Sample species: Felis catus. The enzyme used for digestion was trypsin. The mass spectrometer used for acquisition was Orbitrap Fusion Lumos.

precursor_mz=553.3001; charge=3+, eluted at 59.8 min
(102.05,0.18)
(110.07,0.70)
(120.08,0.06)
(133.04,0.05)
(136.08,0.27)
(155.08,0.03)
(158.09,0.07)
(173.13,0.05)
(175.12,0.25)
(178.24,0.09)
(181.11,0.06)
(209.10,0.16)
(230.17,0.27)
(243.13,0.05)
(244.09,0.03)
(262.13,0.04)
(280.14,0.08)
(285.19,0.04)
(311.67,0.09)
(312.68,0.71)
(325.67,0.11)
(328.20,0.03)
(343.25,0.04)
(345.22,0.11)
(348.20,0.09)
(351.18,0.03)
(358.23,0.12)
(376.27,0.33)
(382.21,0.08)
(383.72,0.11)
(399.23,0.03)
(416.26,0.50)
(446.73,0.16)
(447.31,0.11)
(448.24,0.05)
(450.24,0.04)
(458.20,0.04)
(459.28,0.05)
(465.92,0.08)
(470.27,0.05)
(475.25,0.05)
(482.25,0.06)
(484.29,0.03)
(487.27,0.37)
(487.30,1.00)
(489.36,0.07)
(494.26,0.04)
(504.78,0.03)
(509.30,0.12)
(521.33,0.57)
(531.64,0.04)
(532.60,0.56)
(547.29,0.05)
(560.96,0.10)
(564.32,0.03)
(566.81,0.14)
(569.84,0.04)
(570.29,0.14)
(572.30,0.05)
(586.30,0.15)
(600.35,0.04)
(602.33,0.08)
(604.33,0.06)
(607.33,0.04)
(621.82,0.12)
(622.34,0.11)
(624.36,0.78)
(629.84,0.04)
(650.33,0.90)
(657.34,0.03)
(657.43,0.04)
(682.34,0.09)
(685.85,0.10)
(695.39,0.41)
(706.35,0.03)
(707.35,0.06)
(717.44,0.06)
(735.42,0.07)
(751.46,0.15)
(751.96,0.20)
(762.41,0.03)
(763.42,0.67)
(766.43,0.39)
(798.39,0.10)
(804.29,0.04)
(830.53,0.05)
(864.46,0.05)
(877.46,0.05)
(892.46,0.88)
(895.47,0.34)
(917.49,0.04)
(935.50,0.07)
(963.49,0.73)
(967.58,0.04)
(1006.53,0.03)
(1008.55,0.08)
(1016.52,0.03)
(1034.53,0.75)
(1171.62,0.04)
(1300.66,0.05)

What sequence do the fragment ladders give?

Since the precursor at m/z 553.3001 has charge 3+, its neutral mass is 1656.878 Da.

Beginning at water plus a proton (19.018), read the y ions from the C-terminus:
y1 175.12: +156.10 = R
y3 345.22: +170.10 = a gap consistent with A + V, or G + L/I
y4 416.26: +71.04 = A
y5 487.30: +71.04 = A
y6 624.36: +137.06 = H
y7 695.39: +71.03 = A
y8 766.43: +71.04 = A
y9 895.47: +129.04 = E
y10 1008.55: +113.08 = L/I
y12 1300.66: +292.11 = a gap consistent with E + Y
From the last y ion to the whole peptide (MH+): 357.23 = Q with the terminal +229.16

b series, N-terminal end first, starting from the mass of a proton (1.007):
b1 358.23: +357.22 = Q with the terminal +229.16
b2 487.27: +129.04 = E
b3 650.33: +163.06 = Y
b4 763.42: +113.09 = L/I
b5 892.46: +129.04 = E
b6 963.49: +71.03 = A
b7 1034.53: +71.04 = A

That gives (+229.16)-QEYLEAAHAA{170.10}R; these steps do not settle the rest. Each L may be isoleucine.

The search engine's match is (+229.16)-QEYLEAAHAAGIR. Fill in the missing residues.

Gap 170.10 -> GI (170.106)
Its calculated mass is 1656.879 Da, and the precursor gives 1656.878.

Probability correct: 99%
Identified fragments:
175.12 → y1
345.22 → y3
416.26 → y4
487.30 → y5
624.36 → y6
312.68 → y6(2+)
695.39 → y7
348.20 → y7(2+)
766.43 → y8
383.72 → y8(2+)
895.47 → y9
448.24 → y9(2+)
1008.55 → y10
504.78 → y10(2+)
1300.66 → y12
358.23 → b1
487.27 → b2
650.33 → b3
763.42 → b4
892.46 → b5
963.49 → b6
1034.53 → b7
586.30 → b8(2+)
621.82 → b9(2+)
657.34 → b10(2+)
685.85 → b11(2+)
158.09 → y1-NH3
328.20 → y3-NH3
399.23 → y4-NH3
470.27 → y5-NH3
607.33 → y6-NH3
877.46 → y9-H2O
1016.52 → b7-H2O
459.28 → a2
622.34 → a3
735.42 → a4
864.46 → a5
935.50 → a6
1006.53 → a7
547.29 → precursor-H2O(3+)
181.11 → internal AH-CO
209.10 → internal AH
243.13 → internal LE
280.14 → internal AAH
351.18 → internal AAHA
102.05 → E immonium
110.07 → H immonium
136.08 → Y immonium
230.17 → tag ion